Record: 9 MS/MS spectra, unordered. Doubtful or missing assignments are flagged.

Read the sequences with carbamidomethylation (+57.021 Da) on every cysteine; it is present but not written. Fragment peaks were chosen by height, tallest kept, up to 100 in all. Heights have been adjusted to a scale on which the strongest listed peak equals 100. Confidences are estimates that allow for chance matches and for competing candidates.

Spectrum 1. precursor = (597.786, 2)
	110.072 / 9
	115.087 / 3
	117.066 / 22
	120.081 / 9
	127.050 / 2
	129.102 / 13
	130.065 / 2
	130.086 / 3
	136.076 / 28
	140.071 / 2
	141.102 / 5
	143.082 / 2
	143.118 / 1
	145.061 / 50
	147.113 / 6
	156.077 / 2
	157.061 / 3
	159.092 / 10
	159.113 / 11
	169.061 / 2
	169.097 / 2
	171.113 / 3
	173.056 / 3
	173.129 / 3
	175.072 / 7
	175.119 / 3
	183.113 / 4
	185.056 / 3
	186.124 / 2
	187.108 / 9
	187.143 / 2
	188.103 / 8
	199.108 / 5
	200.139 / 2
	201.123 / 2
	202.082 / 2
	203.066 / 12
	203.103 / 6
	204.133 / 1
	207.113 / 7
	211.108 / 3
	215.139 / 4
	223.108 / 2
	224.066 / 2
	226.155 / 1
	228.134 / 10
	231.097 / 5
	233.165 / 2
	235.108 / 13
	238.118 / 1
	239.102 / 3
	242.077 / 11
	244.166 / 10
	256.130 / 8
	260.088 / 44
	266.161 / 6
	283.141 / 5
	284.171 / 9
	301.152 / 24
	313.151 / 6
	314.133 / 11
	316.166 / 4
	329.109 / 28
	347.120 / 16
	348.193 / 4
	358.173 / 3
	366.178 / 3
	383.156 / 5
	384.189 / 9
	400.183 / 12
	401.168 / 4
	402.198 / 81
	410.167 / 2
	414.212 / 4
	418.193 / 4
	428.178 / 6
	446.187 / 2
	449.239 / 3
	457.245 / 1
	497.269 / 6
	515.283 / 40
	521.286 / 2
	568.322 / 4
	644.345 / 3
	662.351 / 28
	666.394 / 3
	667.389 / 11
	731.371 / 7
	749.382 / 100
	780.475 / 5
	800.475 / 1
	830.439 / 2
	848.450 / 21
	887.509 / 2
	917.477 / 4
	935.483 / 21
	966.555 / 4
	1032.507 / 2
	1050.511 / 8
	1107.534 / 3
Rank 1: SGDSVSFLTN(-17.03)GK (confidence 0.75); or other (confidence 0.25)
Fragment annotation:
- 117.066: a2
- 120.081: Imm-F
- 127.050: b2-H2O
- 129.102: y1-H2O
- 130.086: y1-NH3
- 145.061: b2
- 147.113: y1
- 173.056: GD internal
- 175.072: DS-CO internal
- 185.056: DS-H2O internal
- 186.124: y2-H2O
- 187.108: y2-NH3
- 187.143: LT-CO internal
- 203.066: DS internal
- 204.133: y2
- 207.113: SF-CO internal
- 215.139: LT internal
- 235.108: SF internal
- 242.077: b3-H2O
- 260.088: b3
- 283.141: y3-H2O
- 301.152: y3
- 329.109: b4-H2O
- 347.120: b4
- 348.193: SFL internal
- 384.189: y4-H2O
- 402.198: y4
- 418.193: a5
- 428.178: b5-H2O
- 446.187: b5
- 449.239: SFLT internal
- 497.269: y5-H2O
- 515.283: y5
- 644.345: y6-H2O
- 662.351: y6
- 731.371: y7-H2O
- 749.382: y7
- 830.439: y8-H2O
- 848.450: y8
- 917.477: y9-H2O
- 935.483: y9
- 1032.507: y10-H2O
- 1050.511: y10
- 1107.534: y11

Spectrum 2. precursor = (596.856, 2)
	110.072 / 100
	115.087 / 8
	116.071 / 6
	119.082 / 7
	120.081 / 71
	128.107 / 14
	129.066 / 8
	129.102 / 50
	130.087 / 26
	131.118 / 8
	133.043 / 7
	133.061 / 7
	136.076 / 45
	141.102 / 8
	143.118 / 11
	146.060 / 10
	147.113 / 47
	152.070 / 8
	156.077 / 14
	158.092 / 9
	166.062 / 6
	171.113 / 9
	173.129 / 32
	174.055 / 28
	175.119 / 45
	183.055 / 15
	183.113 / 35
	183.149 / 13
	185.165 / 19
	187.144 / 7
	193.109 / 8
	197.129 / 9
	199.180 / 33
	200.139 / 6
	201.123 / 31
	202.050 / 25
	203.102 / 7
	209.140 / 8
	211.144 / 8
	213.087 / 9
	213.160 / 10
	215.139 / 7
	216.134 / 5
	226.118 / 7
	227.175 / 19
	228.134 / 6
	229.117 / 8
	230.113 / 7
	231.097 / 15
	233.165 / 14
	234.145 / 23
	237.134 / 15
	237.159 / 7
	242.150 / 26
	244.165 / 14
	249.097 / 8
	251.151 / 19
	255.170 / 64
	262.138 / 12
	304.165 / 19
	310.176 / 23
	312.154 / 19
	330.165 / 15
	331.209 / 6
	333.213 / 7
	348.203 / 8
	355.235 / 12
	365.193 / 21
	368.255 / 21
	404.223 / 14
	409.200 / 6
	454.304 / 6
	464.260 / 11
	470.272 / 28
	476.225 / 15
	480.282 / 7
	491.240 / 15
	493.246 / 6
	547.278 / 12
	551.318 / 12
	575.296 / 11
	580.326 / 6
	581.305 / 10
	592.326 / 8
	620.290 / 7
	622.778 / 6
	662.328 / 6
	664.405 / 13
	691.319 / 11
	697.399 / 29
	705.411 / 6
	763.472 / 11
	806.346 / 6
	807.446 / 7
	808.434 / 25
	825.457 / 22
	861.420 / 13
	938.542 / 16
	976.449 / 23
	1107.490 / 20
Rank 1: (+27.99)-LLLQVQHVSK (confidence 0.85); or other (confidence 0.15)
Modified residues: formylation on the N-terminus
Matched intensity: 35%
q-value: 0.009
Order not fixed by the main ion series: L1-L2, V5-Q6
Fragment annotation:
- 110.072: Imm-H
- 129.102: y1-H2O
- 130.087: y1-NH3
- 147.113: y1
- 216.134: y2-H2O
- 227.175: a2
- 234.145: y2
- 237.159: b2-H2O
- 255.170: b2
- 333.213: y3
- 355.235: LLQ internal
- 365.193: VQH internal
- 368.255: b3
- 404.223: y7-H2O++
- 454.304: LLQV internal
- 464.260: VQHV internal
- 470.272: y4
- 480.282: b8++
- 581.305: y5-NH3
- 697.399: y6
- 807.446: y7-H2O
- 808.434: y7-NH3
- 825.457: y7
- 938.542: y8

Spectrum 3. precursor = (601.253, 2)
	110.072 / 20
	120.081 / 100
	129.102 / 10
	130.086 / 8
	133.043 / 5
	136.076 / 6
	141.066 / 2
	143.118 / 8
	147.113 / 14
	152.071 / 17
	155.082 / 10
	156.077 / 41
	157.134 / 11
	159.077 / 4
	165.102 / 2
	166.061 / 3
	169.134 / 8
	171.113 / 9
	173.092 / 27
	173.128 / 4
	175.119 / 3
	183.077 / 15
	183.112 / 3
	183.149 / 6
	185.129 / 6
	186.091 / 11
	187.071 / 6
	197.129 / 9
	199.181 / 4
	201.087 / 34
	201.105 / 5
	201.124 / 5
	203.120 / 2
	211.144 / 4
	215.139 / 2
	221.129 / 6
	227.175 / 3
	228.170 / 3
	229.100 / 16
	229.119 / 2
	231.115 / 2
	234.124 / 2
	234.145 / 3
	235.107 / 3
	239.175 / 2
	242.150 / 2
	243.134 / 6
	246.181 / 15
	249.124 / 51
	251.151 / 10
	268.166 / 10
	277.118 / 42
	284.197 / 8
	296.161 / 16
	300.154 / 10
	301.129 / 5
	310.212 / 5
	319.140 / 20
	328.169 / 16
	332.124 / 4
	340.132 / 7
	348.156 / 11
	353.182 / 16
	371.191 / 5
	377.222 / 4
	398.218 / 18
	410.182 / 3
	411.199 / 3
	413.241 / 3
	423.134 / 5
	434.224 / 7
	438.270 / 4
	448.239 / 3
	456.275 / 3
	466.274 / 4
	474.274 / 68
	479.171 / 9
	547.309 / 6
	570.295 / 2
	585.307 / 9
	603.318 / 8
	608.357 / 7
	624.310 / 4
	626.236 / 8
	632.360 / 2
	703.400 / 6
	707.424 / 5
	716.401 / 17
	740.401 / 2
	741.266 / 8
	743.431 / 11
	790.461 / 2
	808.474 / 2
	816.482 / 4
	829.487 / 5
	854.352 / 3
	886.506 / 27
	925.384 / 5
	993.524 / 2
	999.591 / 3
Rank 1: FEALDFCYH (confidence 0.99)
Modified residues: only the fixed ones
Matched intensity: 34%
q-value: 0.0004
Order not fixed by the main ion series: F1-E2
Fragment annotation:
- 110.072: Imm-H
- 120.081: Imm-F
- 133.043: Imm-C(cam)
- 136.076: Imm-Y
- 156.077: y1
- 249.124: a2
- 277.118: b2
- 300.154: ALD internal
- 301.129: y2-H2O
- 319.140: y2
- 348.156: b3
- 423.134: DFC internal
- 479.171: y3
- 626.236: y4
- 741.266: y5
- 854.352: y6
- 925.384: y7

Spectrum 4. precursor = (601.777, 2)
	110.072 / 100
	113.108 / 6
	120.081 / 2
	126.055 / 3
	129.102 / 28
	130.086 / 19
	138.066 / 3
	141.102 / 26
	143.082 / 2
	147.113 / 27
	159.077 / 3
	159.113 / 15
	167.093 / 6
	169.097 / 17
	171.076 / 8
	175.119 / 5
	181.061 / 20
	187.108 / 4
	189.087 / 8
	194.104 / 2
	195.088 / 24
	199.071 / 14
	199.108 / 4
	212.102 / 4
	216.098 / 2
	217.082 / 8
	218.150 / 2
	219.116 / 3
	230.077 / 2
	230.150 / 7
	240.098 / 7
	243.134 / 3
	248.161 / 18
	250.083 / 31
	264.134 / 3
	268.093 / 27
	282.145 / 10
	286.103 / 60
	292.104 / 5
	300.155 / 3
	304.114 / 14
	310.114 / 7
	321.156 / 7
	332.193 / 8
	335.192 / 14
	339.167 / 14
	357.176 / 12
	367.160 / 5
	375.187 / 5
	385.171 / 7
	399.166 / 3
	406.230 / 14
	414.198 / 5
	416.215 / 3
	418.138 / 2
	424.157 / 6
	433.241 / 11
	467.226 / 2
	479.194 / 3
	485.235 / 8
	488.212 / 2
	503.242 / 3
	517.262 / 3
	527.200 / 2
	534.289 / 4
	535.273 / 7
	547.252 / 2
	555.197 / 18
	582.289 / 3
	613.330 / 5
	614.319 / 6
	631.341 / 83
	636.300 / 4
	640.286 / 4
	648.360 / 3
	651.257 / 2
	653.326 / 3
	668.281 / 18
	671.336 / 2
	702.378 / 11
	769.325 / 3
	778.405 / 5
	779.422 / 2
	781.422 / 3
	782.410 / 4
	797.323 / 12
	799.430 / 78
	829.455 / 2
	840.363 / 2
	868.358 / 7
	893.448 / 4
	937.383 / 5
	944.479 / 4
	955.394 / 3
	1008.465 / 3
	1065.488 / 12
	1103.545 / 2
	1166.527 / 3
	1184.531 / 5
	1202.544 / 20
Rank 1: HGDNMLEASTK (confidence 0.99)
Modified residues: none
Matched intensity: 41%
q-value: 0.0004
Order not fixed by the main ion series: none
Fragment annotation:
- 110.072: Imm-H
- 129.102: y1-H2O
- 130.086: y1-NH3
- 147.113: y1
- 159.077: AS internal
- 167.093: a2
- 171.076: ST-H2O internal
- 189.087: ST internal
- 195.088: b2
- 230.077: DN internal
- 230.150: y2-H2O
- 243.134: LE internal
- 248.161: y2
- 292.104: b3-H2O
- 310.114: b3
- 335.192: y3
- 399.166: b7++
- 406.230: y4
- 418.138: GDNM internal
- 424.157: b4
- 517.262: y5-H2O
- 527.200: a5
- 535.273: y5
- 555.197: b5
- 640.286: a6
- 648.360: y6
- 651.257: b6-NH3
- 668.281: b6
- 769.325: a7
- 797.323: b7
- 840.363: a8
- 868.358: b8
- 893.448: y8
- 937.383: b9-H2O
- 955.394: b9
- 1008.465: y9
- 1065.488: y10
- 1202.544: precursor

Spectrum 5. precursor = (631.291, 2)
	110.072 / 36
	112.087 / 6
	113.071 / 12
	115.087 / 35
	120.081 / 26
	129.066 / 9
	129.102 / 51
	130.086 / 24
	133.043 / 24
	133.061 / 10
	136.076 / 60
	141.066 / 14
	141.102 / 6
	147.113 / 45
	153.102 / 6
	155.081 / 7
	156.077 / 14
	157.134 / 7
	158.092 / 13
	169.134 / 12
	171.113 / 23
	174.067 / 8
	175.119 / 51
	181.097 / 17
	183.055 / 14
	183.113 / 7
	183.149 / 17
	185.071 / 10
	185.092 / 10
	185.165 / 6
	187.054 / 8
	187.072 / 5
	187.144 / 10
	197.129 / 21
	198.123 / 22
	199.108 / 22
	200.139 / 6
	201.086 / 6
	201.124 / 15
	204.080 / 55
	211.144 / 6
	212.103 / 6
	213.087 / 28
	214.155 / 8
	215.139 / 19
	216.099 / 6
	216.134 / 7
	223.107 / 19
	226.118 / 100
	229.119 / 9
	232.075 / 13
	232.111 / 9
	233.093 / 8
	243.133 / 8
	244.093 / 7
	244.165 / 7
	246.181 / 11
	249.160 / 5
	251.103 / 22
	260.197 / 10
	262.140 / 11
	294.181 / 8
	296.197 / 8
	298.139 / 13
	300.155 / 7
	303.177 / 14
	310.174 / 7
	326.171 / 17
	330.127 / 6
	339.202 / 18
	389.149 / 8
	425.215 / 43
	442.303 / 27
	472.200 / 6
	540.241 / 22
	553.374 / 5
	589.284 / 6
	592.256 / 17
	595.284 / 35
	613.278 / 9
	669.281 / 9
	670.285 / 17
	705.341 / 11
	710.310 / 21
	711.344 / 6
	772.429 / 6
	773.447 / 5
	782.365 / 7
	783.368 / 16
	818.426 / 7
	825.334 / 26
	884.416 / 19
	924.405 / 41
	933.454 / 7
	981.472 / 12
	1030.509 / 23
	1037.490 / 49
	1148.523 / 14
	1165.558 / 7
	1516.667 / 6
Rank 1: CAPDLLTNDDK (confidence 0.90)
Modified residues: only the fixed ones
Matched intensity: 17%
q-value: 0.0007
Order not fixed by the main ion series: C1-A2, T7-D9
Fragment annotation:
- 129.102: y1-H2O
- 130.086: y1-NH3
- 133.043: a1
- 147.113: y1
- 204.080: a2
- 232.075: b2
- 262.140: y2
- 592.256: y5
- 705.341: y6
- 818.426: y7
- 933.454: y8
- 1030.509: y9

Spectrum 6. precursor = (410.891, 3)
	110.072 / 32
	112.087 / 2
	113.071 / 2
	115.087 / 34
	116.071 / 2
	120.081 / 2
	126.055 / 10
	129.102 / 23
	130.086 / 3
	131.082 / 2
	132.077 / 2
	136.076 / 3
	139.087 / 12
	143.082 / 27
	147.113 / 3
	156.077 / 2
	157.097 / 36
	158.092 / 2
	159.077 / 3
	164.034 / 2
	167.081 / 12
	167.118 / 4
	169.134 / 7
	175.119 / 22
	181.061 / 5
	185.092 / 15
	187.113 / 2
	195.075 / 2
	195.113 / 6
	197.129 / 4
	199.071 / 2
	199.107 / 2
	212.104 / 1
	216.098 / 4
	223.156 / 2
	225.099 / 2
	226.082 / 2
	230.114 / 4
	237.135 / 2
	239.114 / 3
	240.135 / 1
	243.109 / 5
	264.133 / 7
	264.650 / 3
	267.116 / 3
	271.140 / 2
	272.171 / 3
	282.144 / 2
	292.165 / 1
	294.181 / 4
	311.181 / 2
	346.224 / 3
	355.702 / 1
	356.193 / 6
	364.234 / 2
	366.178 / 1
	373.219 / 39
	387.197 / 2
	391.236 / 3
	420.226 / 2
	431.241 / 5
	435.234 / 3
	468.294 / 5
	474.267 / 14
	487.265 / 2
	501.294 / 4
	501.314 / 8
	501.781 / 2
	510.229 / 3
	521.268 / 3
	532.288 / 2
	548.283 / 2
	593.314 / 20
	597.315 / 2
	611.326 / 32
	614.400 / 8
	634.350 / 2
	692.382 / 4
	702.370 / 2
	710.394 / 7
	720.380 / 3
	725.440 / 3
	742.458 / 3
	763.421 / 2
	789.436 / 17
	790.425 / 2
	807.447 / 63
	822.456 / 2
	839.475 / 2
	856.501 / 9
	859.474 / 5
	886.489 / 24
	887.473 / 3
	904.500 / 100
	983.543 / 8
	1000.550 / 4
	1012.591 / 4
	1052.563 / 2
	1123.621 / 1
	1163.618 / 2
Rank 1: AASPPPVHTPTR (confidence 0.99)
Modified residues: none
Matched intensity: 75%
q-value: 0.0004
Order not fixed by the main ion series: P10-T11
Fragment annotation:
- 110.072: Imm-H
- 112.087: Imm-R-NH3
- 115.087: a2
- 131.082: AS-CO internal
- 143.082: b2
- 157.097: SP-CO internal
- 158.092: y1-NH3
- 159.077: AS internal
- 167.081: SP-H2O internal
- 167.118: PP-CO internal
- 169.134: PV-CO internal
- 175.119: y1
- 185.092: SP internal
- 187.113: y3++
- 195.113: PP internal
- 197.129: PV internal
- 199.107: TP internal
- 212.104: b3-H2O
- 230.114: b3
- 237.135: VH internal
- 239.114: HT internal
- 264.133: SPP-H2O internal
- 282.144: SPP internal
- 292.165: PPP internal
- 294.181: PPV internal
- 355.702: y6++
- 356.193: y3-NH3
- 373.219: y3
- 391.236: PPPV internal
- 431.241: PPVH internal
- 435.234: PVHT internal
- 474.267: y4
- 521.268: b6
- 532.288: PPVHT internal
- 593.314: y5-H2O
- 611.326: y5
- 692.382: y6-H2O
- 710.394: y6
- 789.436: y7-H2O
- 790.425: y7-NH3
- 807.447: y7
- 886.489: y8-H2O
- 887.473: y8-NH3
- 904.500: y8
- 983.543: y9-H2O

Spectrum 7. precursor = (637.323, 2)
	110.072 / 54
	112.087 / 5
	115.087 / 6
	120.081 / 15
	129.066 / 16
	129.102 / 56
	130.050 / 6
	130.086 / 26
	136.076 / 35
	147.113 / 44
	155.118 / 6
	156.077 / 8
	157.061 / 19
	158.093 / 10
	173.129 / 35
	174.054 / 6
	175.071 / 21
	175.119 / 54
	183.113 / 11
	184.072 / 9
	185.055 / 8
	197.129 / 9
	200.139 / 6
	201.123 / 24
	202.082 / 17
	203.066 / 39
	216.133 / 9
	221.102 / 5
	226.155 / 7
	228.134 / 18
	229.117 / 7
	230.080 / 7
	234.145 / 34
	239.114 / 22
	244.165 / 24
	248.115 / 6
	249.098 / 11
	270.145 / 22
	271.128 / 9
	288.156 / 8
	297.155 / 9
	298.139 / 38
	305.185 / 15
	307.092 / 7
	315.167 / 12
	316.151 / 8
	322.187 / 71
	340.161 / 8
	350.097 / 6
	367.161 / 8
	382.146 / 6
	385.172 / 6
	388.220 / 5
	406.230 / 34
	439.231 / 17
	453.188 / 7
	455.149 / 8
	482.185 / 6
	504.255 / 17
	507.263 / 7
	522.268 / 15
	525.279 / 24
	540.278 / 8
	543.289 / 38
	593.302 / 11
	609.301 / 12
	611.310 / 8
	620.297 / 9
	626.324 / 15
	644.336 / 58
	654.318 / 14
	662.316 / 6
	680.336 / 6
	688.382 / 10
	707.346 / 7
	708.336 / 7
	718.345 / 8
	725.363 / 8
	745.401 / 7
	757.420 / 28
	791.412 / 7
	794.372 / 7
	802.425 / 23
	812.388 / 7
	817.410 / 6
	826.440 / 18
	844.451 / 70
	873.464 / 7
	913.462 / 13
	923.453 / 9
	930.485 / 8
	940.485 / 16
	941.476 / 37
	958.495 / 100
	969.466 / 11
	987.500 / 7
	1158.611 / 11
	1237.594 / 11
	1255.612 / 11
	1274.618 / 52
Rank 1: N(+0.98)SINSLTHTASK (confidence 0.98)
Modified residues: deamidation on N1
Matched intensity: 58%
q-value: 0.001
Order not fixed by the main ion series: none
Fragment annotation:
- 110.072: Imm-H
- 129.102: y1-H2O
- 130.086: y1-NH3
- 147.113: y1
- 173.129: SI-CO internal
- 175.071: a2
- 183.113: SI-H2O internal
- 184.072: NS-H2O internal
- 185.055: b2-H2O
- 200.139: IN-CO internal
- 201.123: SI internal
- 202.082: NS internal
- 203.066: b2
- 216.133: y2-H2O
- 221.102: TH-H2O internal
- 228.134: IN internal
- 234.145: y2
- 239.114: TH internal
- 288.156: a3
- 297.155: SIN-H2O internal
- 298.139: b3-H2O
- 305.185: y3
- 315.167: SIN internal
- 316.151: b3
- 340.161: THT internal
- 388.220: y4-H2O
- 406.230: y4
- 439.231: SLTH internal
- 525.279: y5-H2O
- 543.289: y5
- 626.324: y6-H2O
- 644.336: y6
- 757.420: y7
- 826.440: y8-H2O
- 844.451: y8
- 940.485: y9-H2O
- 941.476: y9-NH3
- 958.495: y9
- 969.466: b9
- 1158.611: y11

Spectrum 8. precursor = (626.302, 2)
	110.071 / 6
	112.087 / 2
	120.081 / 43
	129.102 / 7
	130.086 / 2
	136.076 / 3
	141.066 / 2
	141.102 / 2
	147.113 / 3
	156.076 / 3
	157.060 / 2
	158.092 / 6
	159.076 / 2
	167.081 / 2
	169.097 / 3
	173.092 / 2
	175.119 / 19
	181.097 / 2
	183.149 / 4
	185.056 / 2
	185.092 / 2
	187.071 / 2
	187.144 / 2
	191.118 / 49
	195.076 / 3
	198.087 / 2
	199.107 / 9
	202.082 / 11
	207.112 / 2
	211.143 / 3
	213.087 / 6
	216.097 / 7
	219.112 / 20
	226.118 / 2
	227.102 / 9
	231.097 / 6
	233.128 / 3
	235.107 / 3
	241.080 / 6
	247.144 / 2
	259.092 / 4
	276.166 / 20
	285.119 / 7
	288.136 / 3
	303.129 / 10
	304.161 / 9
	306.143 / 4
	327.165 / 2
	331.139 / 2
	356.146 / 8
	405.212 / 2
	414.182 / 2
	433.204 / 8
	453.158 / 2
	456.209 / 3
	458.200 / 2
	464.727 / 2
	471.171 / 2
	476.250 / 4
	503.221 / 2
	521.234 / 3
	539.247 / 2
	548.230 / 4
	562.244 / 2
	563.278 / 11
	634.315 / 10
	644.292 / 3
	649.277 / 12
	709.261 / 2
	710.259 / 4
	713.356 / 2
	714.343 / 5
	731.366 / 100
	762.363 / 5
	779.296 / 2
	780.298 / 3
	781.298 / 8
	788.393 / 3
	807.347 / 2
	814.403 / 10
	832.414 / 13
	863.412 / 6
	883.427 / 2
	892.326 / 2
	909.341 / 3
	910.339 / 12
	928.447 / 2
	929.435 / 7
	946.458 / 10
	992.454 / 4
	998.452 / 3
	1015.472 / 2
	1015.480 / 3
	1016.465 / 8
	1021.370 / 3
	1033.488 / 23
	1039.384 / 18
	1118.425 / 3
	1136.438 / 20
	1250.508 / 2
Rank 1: AFSNTPASAETR (confidence 0.99)
Modified residues: none
Matched intensity: 66%
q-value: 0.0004
Order not fixed by the main ion series: A1-F2
Fragment annotation:
- 112.087: Imm-R-NH3
- 120.081: Imm-F
- 141.066: AS-H2O internal
- 141.102: PA-CO internal
- 158.092: y1-NH3
- 159.076: AS internal
- 169.097: PA internal
- 175.119: y1
- 181.097: TP-H2O internal
- 191.118: a2
- 198.087: NT-H2O internal
- 199.107: TP internal
- 202.082: SN internal
- 207.112: FS-CO internal
- 213.087: ET-H2O internal
- 216.097: NT internal
- 219.112: b2
- 231.097: ET internal
- 235.107: FS internal
- 276.166: y2
- 285.119: SNT-H2O internal
- 288.136: b3-H2O
- 303.129: SNT internal
- 306.143: b3
- 327.165: PASA internal
- 405.212: y3
- 456.209: PASAE internal
- 464.727: y9-H2O++
- 476.250: y4
- 503.221: b5-H2O
- 521.234: b5
- 563.278: y5
- 634.315: y6
- 713.356: y7-H2O
- 714.343: y7-NH3
- 731.366: y7
- 814.403: y8-H2O
- 832.414: y8
- 928.447: y9-H2O
- 929.435: y9-NH3
- 946.458: y9
- 1015.480: y10-H2O
- 1016.465: y10-NH3
- 1033.488: y10

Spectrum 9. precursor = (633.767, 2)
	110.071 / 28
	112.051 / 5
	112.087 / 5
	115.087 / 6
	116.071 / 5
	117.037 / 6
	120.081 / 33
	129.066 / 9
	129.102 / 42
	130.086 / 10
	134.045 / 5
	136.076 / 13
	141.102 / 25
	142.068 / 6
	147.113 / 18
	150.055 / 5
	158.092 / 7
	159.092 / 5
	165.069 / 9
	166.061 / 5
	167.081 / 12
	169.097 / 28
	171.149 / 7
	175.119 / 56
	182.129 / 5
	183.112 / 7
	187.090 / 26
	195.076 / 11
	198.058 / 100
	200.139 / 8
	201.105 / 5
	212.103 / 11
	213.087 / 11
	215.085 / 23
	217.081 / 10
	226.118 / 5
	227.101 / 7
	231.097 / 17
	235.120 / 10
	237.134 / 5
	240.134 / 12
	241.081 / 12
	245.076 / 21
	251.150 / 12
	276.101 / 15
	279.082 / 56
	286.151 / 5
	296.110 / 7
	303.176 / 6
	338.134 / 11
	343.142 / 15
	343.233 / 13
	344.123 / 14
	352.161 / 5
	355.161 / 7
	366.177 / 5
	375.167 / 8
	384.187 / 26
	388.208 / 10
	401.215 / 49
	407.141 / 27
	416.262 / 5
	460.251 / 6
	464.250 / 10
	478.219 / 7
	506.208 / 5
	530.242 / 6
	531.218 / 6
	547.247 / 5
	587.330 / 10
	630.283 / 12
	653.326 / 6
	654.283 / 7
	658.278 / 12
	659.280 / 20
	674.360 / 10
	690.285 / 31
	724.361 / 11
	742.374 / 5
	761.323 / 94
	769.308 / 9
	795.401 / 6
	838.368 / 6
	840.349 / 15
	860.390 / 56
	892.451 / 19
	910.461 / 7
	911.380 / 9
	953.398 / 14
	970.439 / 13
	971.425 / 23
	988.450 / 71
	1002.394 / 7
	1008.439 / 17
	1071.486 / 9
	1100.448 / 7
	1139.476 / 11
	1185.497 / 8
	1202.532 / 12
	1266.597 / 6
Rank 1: MM(+15.99)QVACEPER (confidence 0.50); or M(+15.99)MQVACEPER (confidence 0.50)
Fragment annotation, assuming the first:
- 112.087: Imm-R-NH3
- 158.092: y1-NH3
- 175.119: y1
- 215.085: b2-CH4SO
- 279.082: b2
- 286.151: y2-H2O
- 343.142: b3-CH4SO
- 375.167: M(+15.99)QV internal
- 384.187: y3-NH3
- 401.215: y3
- 407.141: b3
- 506.208: b4
- 690.285: y5
- 761.323: y6
- 860.390: y7
- 970.439: y8-H2O
- 971.425: y8-NH3
- 988.450: y8
- 1071.486: y9-CH4SO

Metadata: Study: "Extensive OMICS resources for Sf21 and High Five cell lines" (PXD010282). Organisms in this study: Spodoptera frugiperda and Trichoplusia ni. Digestion: trypsin. The peak lists were processed by MaxQuant, which moves fragments of known charge to their 1+ m/z.